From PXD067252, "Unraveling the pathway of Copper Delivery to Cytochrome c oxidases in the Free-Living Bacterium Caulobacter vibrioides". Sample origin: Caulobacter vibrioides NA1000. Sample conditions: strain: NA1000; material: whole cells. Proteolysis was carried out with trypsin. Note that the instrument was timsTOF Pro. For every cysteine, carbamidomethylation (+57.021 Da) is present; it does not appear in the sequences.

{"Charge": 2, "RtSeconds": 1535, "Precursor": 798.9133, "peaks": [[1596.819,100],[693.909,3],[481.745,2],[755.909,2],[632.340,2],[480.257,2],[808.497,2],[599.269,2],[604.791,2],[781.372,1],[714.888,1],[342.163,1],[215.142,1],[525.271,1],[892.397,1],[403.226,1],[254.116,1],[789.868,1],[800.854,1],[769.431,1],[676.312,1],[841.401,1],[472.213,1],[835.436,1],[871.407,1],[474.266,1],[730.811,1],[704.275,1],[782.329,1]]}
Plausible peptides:
1) MRDTAESVIPPQPR - 0.60
Fragment annotation:
m/z 480.257: y4-NH3
m/z 1596.819: p